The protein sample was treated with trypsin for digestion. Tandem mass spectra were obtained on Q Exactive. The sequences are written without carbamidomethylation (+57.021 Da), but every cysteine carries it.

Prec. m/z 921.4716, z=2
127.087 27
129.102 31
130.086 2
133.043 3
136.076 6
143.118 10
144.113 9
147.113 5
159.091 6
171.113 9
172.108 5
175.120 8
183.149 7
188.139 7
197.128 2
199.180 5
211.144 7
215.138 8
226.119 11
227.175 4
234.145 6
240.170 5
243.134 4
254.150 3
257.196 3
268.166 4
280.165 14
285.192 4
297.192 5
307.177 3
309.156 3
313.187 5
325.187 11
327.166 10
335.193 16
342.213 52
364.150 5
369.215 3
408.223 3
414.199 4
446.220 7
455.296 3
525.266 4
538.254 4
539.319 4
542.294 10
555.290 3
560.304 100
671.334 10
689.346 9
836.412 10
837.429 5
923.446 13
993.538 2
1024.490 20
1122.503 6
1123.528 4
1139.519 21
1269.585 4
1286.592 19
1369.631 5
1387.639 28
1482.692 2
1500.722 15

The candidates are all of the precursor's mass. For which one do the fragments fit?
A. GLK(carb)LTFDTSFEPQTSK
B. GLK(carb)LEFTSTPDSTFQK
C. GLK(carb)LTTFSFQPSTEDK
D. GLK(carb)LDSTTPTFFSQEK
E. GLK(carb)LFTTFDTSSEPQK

Select A (GLK(carb)LTFDTSFEPQTSK).

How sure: fairly high, 90%
Fragment assignments:
y1-H2O 129.102
y1-NH3 130.086
a2 143.118
y1 147.113
b2 171.113
int(LT-H2O) 197.128
int(LT) 215.138
int(PQ) 226.119
y2 234.145
int(LK(carb)-CO) 257.196
int(LK(carb)) 285.192
int(PQT-H2O) 309.156
b3-NH3 325.187
int(PQT) 327.166
y3 335.193
b3 342.213
int(TFD) 364.150
int(PQTS) 414.199
y4-NH3 446.220
b4 455.296
b5-NH3 539.319
y5-H2O 542.294
y5 560.304
y6-H2O 671.334
y6 689.346
y7 836.412
y8 923.446
y9 1024.490
y10-NH3 1122.503
y10 1139.519
y11 1286.592
y12-H2O 1369.631
y12 1387.639
y13 1500.722